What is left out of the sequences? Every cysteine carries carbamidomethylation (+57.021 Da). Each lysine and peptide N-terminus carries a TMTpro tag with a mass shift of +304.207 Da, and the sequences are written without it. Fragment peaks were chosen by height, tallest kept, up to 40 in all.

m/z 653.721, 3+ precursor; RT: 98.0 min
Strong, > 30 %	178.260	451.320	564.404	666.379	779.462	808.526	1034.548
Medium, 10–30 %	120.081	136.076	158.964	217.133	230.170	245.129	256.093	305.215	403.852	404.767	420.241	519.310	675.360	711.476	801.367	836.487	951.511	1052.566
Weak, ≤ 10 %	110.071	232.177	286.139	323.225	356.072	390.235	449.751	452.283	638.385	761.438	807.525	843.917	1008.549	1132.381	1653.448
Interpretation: DVFLGDTVPFIK
Est. probability: 99%
Intensity explained: 69%
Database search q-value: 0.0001
Residues whose order the peaks leave open: none
Fragment matches: 451.320 (y(1) +K), 564.404 (y(2) +I), 711.476 (y(3) +F), 808.526 (y(4) +P), 404.767 (y(4)++), 420.241 (b(1) +D), 519.310 (b(2) +V), 666.379 (b(3) +F), 779.462 (b(4) +L), 836.487 (b(5) +G), 951.511 (b(6) +D), 1052.566 (b(7) +T), 1034.548 (b(7)-H2O), 638.385 (a(3)), 217.133 (PF-CO internal), 245.129 (PF internal), 286.139 (LGD internal), 120.081 (F immonium), 305.215 (cleaved tag)

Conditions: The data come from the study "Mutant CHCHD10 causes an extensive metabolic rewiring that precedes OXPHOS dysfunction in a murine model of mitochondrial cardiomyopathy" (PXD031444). In terms of species, the sample is from Mus musculus. Sample details: material: heart. The protein sample was treated with trypsin for digestion. Spectra were recorded on Orbitrap Fusion Lumos using HCD fragmentation.